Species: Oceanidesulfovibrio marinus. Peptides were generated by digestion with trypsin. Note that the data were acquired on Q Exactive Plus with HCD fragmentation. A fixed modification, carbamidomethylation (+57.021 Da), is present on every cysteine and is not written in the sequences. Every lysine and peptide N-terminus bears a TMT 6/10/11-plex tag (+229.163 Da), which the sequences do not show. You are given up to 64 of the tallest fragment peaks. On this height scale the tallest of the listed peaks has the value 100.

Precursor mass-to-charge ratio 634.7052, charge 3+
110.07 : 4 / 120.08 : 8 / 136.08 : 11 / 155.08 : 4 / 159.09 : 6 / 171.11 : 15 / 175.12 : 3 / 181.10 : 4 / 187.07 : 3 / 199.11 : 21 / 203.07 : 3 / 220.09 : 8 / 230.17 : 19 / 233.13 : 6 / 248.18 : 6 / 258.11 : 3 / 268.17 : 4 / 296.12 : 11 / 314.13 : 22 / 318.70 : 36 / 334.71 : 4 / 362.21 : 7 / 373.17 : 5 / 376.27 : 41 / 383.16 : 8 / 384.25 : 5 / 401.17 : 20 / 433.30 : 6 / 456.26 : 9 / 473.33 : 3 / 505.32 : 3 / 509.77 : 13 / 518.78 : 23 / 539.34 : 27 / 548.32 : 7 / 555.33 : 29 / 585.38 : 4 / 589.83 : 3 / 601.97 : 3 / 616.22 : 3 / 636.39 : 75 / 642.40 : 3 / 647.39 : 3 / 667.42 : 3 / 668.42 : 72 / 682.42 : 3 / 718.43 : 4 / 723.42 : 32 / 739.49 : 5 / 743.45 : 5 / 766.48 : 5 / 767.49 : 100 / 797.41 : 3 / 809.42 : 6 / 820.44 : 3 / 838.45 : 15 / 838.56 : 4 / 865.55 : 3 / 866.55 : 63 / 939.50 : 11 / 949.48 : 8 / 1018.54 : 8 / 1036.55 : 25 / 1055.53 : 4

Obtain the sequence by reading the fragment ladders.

The precursor's neutral mass is 1901.094 Da, given m/z 634.7052 and charge 3+.

y series from the C-terminal end, starting value H2O + H+ (19.018):
y1 376.27: +357.25 = K(+229.16)
y2 539.34: +163.07 = Y
y3 636.39: +97.05 = P
y4 723.42: +87.03 = S
y5 838.45: +115.03 = D
y6 939.50: +101.05 = T
y7 1036.55: +97.05 = P
Last y ion to whole peptide (MH+): 865.55 = an unread stretch

b series | from N-terminus | start H+ (1.007):
b2 456.26: +455.25 = tentatively E + P, after taking off the terminal +229.16, order unknown
b3 555.33: +99.07 = V
b4 668.42: +113.09 = L/I
b5 767.49: +99.07 = V
b6 866.55: +99.06 = V

Combined: (455.25 Da)VLVVPTDSPYK. These steps give only the mass of each gap. L stands for leucine or isoleucine, which have the same mass.

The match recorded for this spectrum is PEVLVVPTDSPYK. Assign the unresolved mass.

The gap of 455.25 is [TMT6plex]-PE, calculated 455.258.
Calculated mass 1901.092 Da; observed 1901.094 Da.

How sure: 0.99
Marked peaks: 136.08 immonium Y; 171.11 int(PT-CO); 181.10 int(PT-H2O); 199.11 int(PT); 203.07 int(DS); 230.17 intact tag; 296.12 int(PTD-H2O); 314.13 int(PTD); 318.70 y3²⁺; 362.21 y4²⁺; 376.27 y1; 401.17 int(PTDS); 456.26 b2; 509.77 y7-H2O²⁺; 518.78 y7²⁺; 539.34 y2; 555.33 b3; 636.39 y3; 668.42 b4; 723.42 y4; 739.49 a5; 767.49 b5; 820.44 y5-H2O; 838.45 y5; 838.56 a6; 866.55 b6; 939.50 y6; 1018.54 y7-H2O; 1036.55 y7